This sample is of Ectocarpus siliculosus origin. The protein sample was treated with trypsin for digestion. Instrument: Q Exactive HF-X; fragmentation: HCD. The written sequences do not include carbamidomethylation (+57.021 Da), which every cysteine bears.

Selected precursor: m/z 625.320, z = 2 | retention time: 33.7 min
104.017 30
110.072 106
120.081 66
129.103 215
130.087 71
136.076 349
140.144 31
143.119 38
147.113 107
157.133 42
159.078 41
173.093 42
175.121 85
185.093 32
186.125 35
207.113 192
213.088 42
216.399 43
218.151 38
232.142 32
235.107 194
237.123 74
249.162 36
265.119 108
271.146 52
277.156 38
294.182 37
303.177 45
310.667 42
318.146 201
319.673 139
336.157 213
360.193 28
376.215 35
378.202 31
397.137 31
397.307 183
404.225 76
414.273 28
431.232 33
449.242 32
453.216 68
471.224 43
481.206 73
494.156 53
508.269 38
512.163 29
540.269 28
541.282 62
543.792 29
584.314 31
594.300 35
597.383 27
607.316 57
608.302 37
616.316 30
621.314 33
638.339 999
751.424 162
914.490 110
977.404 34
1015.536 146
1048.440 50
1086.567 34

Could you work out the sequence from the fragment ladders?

The uncharged mass of the precursor at m/z 625.320 (2+) is 1248.625 Da.

Here is the y series, read from the C-terminus and starting from water plus a proton (19.018):
y1 175.121: +156.103 = R
y2 232.142: +57.021 = G
y3 303.177: +71.035 = A
y4 404.225: +101.048 = T
y5 541.282: +137.057 = H
y6 638.339: +97.057 = P
y7 751.424: +113.085 = L/I
y8 914.490: +163.066 = Y
y9 1015.536: +101.046 = T
y10 1086.567: +71.031 = A
Beyond the last y ion, up to the whole peptide (MH+): 163.07 = Y

b ladder (N-terminus first), start = proton (1.007):
b2 235.107: +234.100 = a mass that would fit A + Y, or F + S, or H + P
b3 336.157: +101.050 = T

Record: peptide YATYLPHTAGR, matched; mass 1248.625 Da, calculated. Note that the steps do not separate L from I.

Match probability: 0.99
Fragment annotation: {"175.12": "y1", "232.14": "y2", "303.18": "y3", "404.23": "y4", "541.28": "y5", "271.15": "y5++", "638.34": "y6", "319.67": "y6++", "751.42": "y7", "376.22": "y7++", "914.49": "y8", "1015.54": "y9", "508.27": "y9++", "1086.57": "y10", "543.79": "y10++", "235.11": "b2", "336.16": "b3", "621.31": "y6-NH3", "310.67": "y6-H2O++", "318.15": "b3-H2O", "481.21": "b4-H2O", "594.30": "b5-H2O", "207.11": "a2", "616.32": "prec-H2O++", "173.09": "int AT", "237.12": "int TY-CO", "249.16": "int YL-CO", "265.12": "int TY", "277.16": "int YL", "360.19": "int TYL-H2O", "378.20": "int TYL", "449.24": "int ATYL", "110.07": "imm(H)", "136.08": "imm(Y)"}